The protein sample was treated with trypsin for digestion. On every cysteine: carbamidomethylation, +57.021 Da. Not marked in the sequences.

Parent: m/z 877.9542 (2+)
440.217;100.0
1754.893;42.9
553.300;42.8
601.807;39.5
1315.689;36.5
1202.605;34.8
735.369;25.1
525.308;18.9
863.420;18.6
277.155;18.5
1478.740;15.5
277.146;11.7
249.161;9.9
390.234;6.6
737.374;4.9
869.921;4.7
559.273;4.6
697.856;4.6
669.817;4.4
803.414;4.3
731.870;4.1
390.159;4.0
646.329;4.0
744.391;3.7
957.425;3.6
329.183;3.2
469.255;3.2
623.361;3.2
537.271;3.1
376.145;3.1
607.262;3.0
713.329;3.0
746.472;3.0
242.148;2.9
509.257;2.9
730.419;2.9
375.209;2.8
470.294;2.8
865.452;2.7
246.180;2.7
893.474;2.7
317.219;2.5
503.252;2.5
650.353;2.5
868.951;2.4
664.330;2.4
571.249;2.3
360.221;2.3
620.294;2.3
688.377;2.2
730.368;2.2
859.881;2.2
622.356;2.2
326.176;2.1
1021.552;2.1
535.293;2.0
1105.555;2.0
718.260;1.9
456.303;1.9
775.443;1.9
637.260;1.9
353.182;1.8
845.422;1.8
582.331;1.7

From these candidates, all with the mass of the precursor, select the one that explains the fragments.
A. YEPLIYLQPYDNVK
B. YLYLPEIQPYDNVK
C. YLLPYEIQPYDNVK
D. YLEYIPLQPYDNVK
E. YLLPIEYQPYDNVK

YLYLPEIQPYDNVK, listed as B.

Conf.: 99%
Interpreted peaks: 242.148 is internal IQ, 246.180 is y2, 249.161 is a2, 277.155 is b2, 360.221 is y3, 440.217 is b3, 503.252 is internal YLPE, 525.308 is a4, 535.293 is b4-H2O, 553.300 is b4, 601.807 is y10++, 620.294 is y5-H2O, 622.356 is a5, 650.353 is b5, 735.369 is y6, 845.422 is y7-H2O, 863.420 is y7, 868.951 is precursor-H2O++, 1105.555 is y9, 1202.605 is y10, 1315.689 is y11, 1478.740 is y12, 1754.893 is precursor